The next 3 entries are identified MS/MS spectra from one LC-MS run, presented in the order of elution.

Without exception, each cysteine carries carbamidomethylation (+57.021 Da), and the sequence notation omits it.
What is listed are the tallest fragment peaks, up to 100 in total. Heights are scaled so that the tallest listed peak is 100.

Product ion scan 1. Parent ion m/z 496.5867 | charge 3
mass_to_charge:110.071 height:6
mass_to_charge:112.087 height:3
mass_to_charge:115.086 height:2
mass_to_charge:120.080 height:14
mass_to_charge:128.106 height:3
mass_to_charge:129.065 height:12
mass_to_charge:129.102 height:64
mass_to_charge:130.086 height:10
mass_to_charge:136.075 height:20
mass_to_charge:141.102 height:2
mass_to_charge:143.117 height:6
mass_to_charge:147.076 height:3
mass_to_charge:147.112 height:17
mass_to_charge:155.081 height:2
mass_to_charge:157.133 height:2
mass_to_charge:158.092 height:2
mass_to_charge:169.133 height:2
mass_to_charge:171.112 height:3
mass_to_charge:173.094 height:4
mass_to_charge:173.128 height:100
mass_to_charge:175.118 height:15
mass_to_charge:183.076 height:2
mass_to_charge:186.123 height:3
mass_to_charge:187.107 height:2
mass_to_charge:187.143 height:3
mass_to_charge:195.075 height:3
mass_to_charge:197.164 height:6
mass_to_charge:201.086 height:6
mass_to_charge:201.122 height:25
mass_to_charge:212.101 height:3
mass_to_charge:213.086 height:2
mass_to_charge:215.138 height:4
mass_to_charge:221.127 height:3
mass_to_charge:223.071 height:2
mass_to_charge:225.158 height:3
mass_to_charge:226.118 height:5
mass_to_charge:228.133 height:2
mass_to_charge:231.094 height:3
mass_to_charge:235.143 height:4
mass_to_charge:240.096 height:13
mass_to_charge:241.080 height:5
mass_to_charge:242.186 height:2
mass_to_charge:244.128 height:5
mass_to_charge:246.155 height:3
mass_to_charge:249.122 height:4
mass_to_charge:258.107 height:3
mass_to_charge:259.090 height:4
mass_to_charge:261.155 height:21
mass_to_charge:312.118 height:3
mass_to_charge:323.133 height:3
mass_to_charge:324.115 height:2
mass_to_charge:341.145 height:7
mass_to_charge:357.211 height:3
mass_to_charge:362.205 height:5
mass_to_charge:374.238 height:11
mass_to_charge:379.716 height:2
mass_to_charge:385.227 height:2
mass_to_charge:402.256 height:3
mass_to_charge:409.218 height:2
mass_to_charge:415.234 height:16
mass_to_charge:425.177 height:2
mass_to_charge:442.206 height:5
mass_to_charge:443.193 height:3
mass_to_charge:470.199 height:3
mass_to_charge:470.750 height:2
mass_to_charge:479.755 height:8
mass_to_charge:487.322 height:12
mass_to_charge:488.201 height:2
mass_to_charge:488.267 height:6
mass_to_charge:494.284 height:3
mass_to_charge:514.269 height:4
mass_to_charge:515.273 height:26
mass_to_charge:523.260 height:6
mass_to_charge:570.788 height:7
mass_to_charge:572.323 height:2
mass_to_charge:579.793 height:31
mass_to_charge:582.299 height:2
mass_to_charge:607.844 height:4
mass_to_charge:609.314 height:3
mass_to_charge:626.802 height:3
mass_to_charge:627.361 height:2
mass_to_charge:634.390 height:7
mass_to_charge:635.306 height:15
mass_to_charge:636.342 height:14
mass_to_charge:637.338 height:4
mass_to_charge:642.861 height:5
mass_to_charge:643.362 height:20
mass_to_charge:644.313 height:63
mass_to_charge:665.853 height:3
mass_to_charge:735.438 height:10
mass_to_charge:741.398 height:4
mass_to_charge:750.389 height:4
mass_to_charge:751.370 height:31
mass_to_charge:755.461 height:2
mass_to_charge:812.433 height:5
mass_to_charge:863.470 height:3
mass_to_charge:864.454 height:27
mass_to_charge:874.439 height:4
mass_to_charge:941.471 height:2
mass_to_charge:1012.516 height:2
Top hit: SLEEAEANLQ[+0.9840]RAR 95%
Peak annotations:
a2: 173.128
y11(2+): 644.313
y10(2+): 579.793
y9(2+): 515.273
b2: 201.122
y7(2+): 415.234
y1: 175.118
y11-H2O(2+): 635.306
y8(2+): 479.755
y10-H2O(2+): 570.788
y7-NH3: 812.433
y6-NH3: 741.398
y4-NH3: 514.269
immonium R-NH3: 112.087
y2: 246.155
y3: 402.256
y5-NH3: 627.361
y9-NH3: 1012.516
y3-NH3: 385.227
y8-NH3: 941.471
y6(2+): 379.716
y1-NH3: 158.092
y8-H2O(2+): 470.750

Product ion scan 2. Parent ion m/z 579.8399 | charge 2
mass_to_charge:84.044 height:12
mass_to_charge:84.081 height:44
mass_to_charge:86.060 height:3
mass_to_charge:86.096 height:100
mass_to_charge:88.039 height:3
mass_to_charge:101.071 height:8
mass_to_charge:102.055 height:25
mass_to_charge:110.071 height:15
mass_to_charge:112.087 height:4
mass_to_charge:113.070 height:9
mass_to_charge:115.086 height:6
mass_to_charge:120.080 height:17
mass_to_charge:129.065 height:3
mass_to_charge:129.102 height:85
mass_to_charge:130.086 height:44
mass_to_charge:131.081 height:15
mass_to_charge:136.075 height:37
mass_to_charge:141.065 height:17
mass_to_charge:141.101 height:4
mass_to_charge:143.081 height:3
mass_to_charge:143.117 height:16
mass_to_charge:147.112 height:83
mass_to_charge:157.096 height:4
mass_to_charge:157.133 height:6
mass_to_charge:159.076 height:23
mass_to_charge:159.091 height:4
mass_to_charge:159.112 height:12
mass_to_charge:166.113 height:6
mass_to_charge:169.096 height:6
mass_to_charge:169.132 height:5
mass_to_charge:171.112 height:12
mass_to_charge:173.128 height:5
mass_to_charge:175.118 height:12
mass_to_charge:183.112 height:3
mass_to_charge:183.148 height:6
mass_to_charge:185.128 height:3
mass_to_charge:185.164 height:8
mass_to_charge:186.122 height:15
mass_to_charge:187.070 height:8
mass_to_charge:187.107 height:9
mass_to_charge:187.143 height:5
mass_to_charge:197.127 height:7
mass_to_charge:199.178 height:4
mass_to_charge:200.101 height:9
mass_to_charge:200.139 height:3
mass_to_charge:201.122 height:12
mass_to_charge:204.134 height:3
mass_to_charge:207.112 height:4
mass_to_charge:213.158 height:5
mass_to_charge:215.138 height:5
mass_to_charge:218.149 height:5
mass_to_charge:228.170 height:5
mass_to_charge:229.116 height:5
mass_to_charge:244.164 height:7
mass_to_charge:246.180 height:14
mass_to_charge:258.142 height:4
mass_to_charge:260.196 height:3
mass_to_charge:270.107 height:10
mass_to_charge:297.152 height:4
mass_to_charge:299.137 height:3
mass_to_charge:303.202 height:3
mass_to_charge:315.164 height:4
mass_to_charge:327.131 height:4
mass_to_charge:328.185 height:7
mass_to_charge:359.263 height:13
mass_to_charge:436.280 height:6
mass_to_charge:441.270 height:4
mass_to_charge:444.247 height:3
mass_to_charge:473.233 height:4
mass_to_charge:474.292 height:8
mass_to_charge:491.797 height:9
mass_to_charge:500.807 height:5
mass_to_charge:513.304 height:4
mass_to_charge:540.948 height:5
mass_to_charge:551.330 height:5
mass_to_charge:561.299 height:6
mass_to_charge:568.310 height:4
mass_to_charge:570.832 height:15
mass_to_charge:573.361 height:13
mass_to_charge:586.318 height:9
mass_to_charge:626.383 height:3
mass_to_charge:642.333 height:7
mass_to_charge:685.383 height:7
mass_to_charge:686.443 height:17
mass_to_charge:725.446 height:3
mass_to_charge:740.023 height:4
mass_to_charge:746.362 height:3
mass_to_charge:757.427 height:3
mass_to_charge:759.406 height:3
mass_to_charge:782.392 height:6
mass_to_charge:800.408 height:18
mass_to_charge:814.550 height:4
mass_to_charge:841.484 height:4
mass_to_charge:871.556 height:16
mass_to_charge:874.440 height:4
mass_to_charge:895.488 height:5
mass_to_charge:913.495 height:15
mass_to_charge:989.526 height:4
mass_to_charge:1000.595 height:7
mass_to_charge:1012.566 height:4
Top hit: GTQ[+0.9840]GKIVDLVK 99%
Peak annotations:
immonium L/I: 86.096
y1-H2O: 129.102
y1: 147.112
immonium K-NH3: 84.081
y1-NH3: 130.086
b2: 159.076
b8: 800.408
y6: 686.443
b2-H2O: 141.065
y8: 871.556
b9: 913.495
a2: 131.081
int(GK): 186.122
p-H2O(2+): 570.832
y2: 246.180
y5: 573.361
y3: 359.263
int(DL-CO): 201.122
b3-H2O: 270.107
y9-H2O(2+): 491.797
b6: 586.318
int(Q[+0.9840]G): 187.070
y4: 474.292
int(IV-CO): 185.164
int(IVD): 328.185
b7: 685.383
y9: 1000.595
y8(2+): 436.280
b8-H2O: 782.392
y2-H2O: 228.170
int(IV): 213.158
b9-H2O: 895.488
y10(2+): 551.330
y9(2+): 500.807
int(DL): 229.116
b5: 473.233
int(IVDL): 441.270
y7: 814.550
b10: 1012.566
b6-H2O: 568.310
b4-H2O: 327.131
int(Q[+0.9840]GK): 315.164
immonium D: 88.039

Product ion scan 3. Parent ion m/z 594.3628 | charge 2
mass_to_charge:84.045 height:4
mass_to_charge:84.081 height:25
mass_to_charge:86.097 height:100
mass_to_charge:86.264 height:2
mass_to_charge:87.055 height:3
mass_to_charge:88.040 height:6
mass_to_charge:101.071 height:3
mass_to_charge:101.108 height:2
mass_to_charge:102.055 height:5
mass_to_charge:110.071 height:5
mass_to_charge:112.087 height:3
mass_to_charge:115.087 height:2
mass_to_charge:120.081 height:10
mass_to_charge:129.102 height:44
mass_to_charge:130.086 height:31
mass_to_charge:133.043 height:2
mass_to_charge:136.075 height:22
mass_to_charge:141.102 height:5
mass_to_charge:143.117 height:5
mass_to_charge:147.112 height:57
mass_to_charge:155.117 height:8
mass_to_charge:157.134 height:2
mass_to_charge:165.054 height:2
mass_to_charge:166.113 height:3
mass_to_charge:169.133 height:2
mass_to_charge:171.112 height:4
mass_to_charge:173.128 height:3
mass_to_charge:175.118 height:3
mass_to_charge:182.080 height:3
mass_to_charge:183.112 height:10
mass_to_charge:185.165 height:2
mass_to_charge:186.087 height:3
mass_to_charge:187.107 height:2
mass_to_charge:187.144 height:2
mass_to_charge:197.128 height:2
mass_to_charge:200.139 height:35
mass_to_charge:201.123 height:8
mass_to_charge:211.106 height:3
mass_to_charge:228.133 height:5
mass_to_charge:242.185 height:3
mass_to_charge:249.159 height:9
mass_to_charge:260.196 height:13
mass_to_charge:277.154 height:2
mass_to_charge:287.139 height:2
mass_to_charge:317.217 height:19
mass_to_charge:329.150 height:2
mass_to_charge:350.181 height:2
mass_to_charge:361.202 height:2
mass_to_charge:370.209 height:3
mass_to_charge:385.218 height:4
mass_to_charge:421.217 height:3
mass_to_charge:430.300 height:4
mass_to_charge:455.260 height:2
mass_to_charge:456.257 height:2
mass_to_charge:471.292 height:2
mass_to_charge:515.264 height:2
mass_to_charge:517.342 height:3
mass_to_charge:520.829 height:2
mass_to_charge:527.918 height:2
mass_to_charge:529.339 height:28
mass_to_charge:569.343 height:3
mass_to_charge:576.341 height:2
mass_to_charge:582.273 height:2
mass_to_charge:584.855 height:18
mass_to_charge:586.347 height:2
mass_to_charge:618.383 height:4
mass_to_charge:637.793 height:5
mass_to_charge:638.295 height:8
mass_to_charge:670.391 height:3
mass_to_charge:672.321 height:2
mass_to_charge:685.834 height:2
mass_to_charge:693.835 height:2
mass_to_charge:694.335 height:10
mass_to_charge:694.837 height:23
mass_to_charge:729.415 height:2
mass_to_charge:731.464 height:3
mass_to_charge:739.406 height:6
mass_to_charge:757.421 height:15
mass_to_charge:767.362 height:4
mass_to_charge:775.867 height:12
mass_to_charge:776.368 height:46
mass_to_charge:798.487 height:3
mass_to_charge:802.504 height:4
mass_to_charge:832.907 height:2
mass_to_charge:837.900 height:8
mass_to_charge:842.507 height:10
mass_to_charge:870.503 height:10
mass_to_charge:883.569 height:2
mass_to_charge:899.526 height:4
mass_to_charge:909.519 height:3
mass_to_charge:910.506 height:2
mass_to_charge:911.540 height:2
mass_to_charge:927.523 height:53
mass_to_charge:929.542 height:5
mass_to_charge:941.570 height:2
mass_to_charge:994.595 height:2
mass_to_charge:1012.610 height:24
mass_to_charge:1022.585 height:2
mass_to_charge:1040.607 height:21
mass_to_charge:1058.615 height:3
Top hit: EVRALTSLGLK picked at isotope +1 99%
Peak annotations:
immonium L/I: 86.097
y1: 147.112
b9: 927.523
y1-H2O: 129.102
y1-NH3: 130.086
y10(2+): 529.339
immonium K-NH3: 84.081
a10: 1012.610
b10: 1040.607
y3: 317.217
p-H2O(2+): 584.855
b7: 757.421
y2: 260.196
a8: 842.507
b8: 870.503
a2: 201.123
b7-H2O: 739.406
int(LG-CO): 143.117
a1: 102.055
a9: 899.526
b3: 385.218
y8: 802.504
y4: 430.300
y6: 618.383
int(LG): 171.112
immonium E-H2O: 84.045
y2-H2O: 242.185
b7-H2O(2+): 370.209
b5: 569.343
b2-H2O: 211.106
y7: 731.464
immonium R-NH3: 112.087
b6: 670.391
b9-H2O: 909.519
y9-NH3: 941.570
immonium K: 101.108
b4: 456.257
b9-H2O(2+): 455.260
y10-NH3(2+): 520.829
y9-NH3(2+): 471.292

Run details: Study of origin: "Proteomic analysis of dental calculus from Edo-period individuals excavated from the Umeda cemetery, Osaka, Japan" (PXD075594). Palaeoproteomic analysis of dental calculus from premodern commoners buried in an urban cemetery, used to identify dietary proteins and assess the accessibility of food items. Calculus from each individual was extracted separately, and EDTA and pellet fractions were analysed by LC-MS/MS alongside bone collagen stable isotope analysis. Recorded for this sample: organism: Homo sapiens; material: dental calculus (archaeological). The protease here was trypsin. For these measurements the instrument was Q Exactive Plus and fragmentation was done by HCD.